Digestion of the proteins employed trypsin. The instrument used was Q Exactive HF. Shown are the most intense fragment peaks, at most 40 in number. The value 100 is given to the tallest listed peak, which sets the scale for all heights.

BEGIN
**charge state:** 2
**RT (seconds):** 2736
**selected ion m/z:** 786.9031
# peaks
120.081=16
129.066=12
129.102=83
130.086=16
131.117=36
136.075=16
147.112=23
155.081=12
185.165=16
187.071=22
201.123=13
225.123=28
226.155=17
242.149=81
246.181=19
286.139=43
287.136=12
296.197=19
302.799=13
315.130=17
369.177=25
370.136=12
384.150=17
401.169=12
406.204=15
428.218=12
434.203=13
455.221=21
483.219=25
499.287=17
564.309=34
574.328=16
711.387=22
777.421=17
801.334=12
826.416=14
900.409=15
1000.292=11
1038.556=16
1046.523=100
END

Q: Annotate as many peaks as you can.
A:
147.112: y_1 +K
246.181: y_2 +V
564.309: y_5 +GFN
777.421: y_7 +NV
1046.523: y_10 +PGD
242.149: b_2 +LQ
129.102: y_1-18
130.086: y_1-17
225.123: b_2-17
286.139: int. EGV
315.130: int. QEG
369.177: int. VPGD
384.150: int. PGDN
483.219: int. PGDNV
120.081: imm(F)

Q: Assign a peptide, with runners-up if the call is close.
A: LQEGVPGDNVGFNVK (very strong)

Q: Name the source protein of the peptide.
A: Elongation factor 1-alpha (IFM46972_08365, A0A8H3PET7, Aspergillus udagawae), residues 332 to 346 (shared; other genes: 5).

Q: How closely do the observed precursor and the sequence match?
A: Calculated m/z 786.9045 implies an error of -1.7 ppm.